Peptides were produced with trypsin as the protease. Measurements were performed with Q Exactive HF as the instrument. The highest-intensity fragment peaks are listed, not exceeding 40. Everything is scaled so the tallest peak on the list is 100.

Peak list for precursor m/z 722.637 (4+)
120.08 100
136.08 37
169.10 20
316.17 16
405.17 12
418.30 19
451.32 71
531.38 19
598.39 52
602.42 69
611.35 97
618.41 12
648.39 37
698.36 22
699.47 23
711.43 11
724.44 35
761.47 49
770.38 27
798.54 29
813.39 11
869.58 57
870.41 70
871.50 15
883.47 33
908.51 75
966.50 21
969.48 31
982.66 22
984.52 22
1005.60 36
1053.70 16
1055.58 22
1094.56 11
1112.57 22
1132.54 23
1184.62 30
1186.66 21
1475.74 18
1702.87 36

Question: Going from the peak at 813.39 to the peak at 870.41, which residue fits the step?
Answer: The residue matching the gap of 57.02 is glycine (G), residue mass 57.02.

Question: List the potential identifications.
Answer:
#1 [TMTpro]-LLAPVALAC[Carbamidomethyl]GIDGSLYVGDFNYVR (firm)

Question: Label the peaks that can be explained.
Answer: immonium F at 120.08, immonium Y at 136.08, internal AP at 169.10, b1 at 418.30, b2 at 531.38, b3 at 602.42, y5 at 698.36, b4 at 699.47, b5 at 798.54, y6 at 813.39, b6 at 869.58, y7 at 870.41, y8 at 969.48, b7 at 982.66, b8 at 1053.70, y9 at 1132.54

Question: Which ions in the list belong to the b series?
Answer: b1, b2, b3, b4, b5, b6, b7 and b8.

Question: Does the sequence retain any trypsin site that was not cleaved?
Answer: Count: 0.

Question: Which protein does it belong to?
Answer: Teneurin transmembrane protein 3 (Tenm3, A0ABK0M886), residues 1186 to 1209.

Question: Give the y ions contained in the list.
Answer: y5, y6, y7, y8 and y9.